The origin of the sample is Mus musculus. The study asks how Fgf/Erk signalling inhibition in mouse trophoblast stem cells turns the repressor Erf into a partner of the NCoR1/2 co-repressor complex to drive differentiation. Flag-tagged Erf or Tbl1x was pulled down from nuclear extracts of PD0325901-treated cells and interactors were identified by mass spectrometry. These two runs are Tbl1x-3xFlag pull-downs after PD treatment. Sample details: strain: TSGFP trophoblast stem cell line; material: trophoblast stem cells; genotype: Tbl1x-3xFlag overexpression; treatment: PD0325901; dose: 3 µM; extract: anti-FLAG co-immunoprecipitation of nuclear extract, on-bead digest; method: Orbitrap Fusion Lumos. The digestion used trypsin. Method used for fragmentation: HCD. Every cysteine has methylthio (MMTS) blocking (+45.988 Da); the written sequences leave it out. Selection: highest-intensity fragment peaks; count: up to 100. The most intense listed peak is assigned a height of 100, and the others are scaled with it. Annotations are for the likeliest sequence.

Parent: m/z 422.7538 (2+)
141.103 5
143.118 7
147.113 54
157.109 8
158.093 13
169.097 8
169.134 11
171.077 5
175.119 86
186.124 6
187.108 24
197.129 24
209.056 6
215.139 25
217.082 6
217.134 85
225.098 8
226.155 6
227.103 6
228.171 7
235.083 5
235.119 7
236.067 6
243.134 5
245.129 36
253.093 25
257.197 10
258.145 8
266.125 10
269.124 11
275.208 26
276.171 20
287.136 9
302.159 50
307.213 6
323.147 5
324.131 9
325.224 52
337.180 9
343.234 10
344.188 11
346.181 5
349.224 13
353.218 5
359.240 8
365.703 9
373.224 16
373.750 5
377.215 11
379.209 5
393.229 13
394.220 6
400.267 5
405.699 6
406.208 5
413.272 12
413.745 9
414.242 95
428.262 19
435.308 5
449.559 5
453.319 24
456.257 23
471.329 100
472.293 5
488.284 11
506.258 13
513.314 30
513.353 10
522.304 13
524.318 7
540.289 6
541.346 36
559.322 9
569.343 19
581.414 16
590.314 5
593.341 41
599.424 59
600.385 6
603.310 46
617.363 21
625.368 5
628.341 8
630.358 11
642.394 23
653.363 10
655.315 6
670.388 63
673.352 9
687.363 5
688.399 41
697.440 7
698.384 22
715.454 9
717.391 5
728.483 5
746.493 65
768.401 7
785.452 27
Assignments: 175.119: y1 +R, 617.363: y5, 688.399: y6 +A, 428.262: b4, 541.346: b5 +L, 670.388: b6 +E, 157.109: y1-H2O, 158.093: y1-NH3, 287.136: y2-NH3, 524.318: b5-NH3, 653.363: b6-NH3, 400.267: a4, 513.353: a5, 642.394: a6, 413.745: precursor-H2O^2, 414.242: precursor-NH3^2
Proposed peptide: RASLLER
Confidence in the match: fairly high, 95%
Elemental formula: C35H65N13O11; Calculated mass: 843.4926 Da; Precursor error: +0.5 ppm; Share of listed intensity explained: 25%; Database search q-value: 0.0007; Source protein: Calmodulin-regulated spectrin-associated protein 3 (Camsap3, Q80VC9); Residues: 901-907; Protein's organism: Mus musculus; Residues whose order the peaks leave open: S3-L4